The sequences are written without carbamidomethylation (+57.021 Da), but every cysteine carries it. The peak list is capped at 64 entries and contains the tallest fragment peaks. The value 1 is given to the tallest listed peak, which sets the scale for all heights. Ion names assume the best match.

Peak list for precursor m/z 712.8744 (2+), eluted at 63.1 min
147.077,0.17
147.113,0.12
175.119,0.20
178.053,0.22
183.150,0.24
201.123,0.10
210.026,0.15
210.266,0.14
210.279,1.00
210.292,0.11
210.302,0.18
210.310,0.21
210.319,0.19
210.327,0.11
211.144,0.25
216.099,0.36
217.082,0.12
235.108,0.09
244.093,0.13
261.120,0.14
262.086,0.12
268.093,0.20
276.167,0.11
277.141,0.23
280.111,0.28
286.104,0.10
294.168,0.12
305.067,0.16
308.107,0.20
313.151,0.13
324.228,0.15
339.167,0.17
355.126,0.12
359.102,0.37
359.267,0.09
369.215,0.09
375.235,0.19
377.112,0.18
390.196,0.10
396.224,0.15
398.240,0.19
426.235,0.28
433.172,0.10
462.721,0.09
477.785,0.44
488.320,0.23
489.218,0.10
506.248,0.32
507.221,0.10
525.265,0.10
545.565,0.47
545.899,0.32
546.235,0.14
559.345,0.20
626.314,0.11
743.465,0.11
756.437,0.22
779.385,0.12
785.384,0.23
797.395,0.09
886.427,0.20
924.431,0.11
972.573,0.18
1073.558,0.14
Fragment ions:
147.077  y1+
216.099  b2+
244.093  y2-NH3+
261.120  y2+
313.151  b3+
398.240  a4+
426.235  b4+
785.384  y7+
886.427  y8+
Proposed peptide: TNPIITPVAQENQ (good, 90%)
PTMs: none; Formula: C61H101N17O22; Intensity explained: 15%; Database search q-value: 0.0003; From protein: Apolipoprotein E (Apoe, P08226); Organism: Mus musculus; Measured neutral mass: 1423.734 Da; Peptide ends: one end was not made by the enzyme

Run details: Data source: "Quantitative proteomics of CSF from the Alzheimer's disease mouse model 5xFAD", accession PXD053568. organism=Mus musculus. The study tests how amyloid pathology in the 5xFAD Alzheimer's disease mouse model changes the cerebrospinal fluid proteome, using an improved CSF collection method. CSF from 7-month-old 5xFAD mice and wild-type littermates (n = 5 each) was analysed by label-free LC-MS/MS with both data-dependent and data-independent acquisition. Experimental condition: material: cerebrospinal fluid. Proteins were subjected to digestion with trypsin. Acquisition details: instrument Q Exactive HF, fragmentation HCD.